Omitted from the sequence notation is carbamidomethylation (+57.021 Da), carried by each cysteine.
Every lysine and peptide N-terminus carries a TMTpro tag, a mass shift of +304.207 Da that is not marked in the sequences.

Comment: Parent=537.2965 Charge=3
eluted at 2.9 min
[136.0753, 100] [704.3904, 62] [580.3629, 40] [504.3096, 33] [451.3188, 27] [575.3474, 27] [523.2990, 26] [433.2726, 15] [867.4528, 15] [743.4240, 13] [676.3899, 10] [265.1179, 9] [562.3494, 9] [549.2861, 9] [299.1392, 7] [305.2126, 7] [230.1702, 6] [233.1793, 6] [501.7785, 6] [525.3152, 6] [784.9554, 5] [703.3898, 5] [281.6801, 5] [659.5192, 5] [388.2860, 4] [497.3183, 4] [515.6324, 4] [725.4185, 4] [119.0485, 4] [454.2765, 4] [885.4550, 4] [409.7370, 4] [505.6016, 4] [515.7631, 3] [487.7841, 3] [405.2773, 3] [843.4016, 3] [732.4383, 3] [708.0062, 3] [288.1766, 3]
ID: QAAEYYEK
P(correct): 99%
Modifications: only the fixed ones
Chemical formula: C61[13C]14H114N12[15N]4O22
Theoretical neutral mass: 1608.8645 Da
Precursor error: +2.0 ppm
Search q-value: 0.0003
From protein: Interferon-induced protein with tetratricopeptide repeats 5 (IFIT5, Q13325)
Residues: 453-460
Measured neutral mass: 1608.868 Da
Order taken from the database: none
What each peak is: 451.3188 -> y1, 580.3629 -> y2, 743.4240 -> y3, 433.2726 -> b1, 504.3096 -> b2, 575.3474 -> b3, 704.3904 -> b4, 867.4528 -> b5, 562.3494 -> y2-H2O, 281.6801 -> y2-H2O^2, 725.4185 -> y3-H2O, 405.2773 -> a1, 676.3899 -> a4, 136.0753 -> immonium Y, 305.2126 -> cleaved tag

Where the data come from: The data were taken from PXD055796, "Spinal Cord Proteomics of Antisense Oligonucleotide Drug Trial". The sample material stems from Homo sapiens. Conditions of this sample: run type: fraction series; material: spinal cord tissue; extract: high-pH reversed-phase peptide fraction; fraction: 62. Digestion of the proteins employed trypsin. Acquisition: HCD on Orbitrap Astral.